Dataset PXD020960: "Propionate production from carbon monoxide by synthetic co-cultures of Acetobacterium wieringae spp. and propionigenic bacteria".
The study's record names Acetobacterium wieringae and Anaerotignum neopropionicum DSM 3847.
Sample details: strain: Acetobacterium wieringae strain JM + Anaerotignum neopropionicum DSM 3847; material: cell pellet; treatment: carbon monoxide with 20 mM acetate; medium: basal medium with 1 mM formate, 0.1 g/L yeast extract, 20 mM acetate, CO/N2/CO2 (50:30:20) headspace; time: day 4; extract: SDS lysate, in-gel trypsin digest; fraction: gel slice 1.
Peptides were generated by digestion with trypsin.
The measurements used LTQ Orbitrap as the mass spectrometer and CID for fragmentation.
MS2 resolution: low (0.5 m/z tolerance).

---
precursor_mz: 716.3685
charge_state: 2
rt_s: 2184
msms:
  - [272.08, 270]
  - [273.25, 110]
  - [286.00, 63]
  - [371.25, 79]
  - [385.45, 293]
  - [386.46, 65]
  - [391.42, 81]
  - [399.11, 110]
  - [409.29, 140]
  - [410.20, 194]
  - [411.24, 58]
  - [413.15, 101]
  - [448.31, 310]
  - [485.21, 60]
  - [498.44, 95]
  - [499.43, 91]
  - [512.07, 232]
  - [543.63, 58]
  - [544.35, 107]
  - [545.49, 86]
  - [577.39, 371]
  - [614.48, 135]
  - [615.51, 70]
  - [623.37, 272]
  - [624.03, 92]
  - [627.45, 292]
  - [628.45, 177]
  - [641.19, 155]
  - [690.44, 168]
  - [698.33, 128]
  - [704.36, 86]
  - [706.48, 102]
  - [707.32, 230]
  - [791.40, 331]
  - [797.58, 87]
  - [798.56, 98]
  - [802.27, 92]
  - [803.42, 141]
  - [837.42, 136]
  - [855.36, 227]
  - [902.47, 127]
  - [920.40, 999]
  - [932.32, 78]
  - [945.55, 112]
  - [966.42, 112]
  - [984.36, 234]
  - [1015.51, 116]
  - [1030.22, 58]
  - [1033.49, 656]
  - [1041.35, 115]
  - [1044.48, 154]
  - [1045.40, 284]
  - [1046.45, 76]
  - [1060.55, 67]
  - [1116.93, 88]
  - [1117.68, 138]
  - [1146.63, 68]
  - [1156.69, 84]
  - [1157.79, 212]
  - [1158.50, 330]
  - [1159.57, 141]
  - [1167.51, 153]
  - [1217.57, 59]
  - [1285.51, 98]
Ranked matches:
1. VDALIETLEGDEK (0.99)
Modifications: none
Formula: C61H102N14O25
Intensity explained: 51%
From protein: Chaperonin GroEL (groL, A0A1F2PEH1)
Position in protein: 424-436
Measured neutral mass: 1430.722 Da
Stretches of unproven order: V1-D2
Fragment assignments:
448.31  y4
577.39  y5
690.44  y6
791.40  y7
920.40  y8
1033.49  y9
1146.63  y10
1217.57  y11
286.00  b3
399.11  b4
512.07  b5
641.19  b6
855.36  b8
984.36  b9
1041.35  b10
1156.69  b11
1285.51  b12
902.47  y8-18
1015.51  y9-18
623.37  b6-18
837.42  b8-18
966.42  b9-18
371.25  a4
707.32  parent-18^2